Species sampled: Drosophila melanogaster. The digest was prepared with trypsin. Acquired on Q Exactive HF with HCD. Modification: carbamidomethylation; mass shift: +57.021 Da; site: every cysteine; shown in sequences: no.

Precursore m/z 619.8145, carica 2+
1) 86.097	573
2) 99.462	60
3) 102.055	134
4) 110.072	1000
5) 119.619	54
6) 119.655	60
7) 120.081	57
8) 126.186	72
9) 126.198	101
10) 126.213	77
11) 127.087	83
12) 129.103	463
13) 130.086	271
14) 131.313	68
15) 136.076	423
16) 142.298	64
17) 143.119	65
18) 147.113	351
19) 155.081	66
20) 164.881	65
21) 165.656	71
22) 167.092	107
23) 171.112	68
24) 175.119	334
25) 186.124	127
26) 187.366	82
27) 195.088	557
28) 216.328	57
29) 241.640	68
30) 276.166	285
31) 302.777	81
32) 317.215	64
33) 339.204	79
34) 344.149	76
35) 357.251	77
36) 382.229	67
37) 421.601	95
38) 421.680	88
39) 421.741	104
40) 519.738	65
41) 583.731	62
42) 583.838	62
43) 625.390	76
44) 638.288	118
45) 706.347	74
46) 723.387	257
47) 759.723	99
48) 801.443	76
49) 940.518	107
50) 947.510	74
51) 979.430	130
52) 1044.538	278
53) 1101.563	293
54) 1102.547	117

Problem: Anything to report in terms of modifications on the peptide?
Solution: None.

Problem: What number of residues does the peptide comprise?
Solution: 11 residues in total.

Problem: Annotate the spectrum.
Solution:
immonium L/I: 86.097
immonium E: 102.055
immonium H: 110.072
int GP-CO: 127.087
y1-H2O: 129.103
y1-NH3: 130.086
int GI-CO: 143.119
y1: 147.113
int GP: 155.081
a2: 167.092
int GI: 171.112
b2: 195.088
y3: 317.215
int PLQ: 339.204
y6: 706.347
b9: 979.430
y9: 1044.538
y10: 1101.563

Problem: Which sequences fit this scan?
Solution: HGPLQMEEGIK
Estimated confidence: 0.99

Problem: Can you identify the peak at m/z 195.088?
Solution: The signal at m/z 195.088 corresponds to b2, namely the first 2 residues (HG), charge 1+.

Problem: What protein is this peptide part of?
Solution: Mitochondrial 2-oxoglutarate/malate carrier protein (Dmel\CG1907, Q9VAJ9), residues 207 to 217.

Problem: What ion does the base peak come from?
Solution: Peak at m/z 110.072, assigned immonium H: the immonium ion of histidine.

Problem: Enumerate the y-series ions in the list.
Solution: y1, y3, y6, y9 and y10.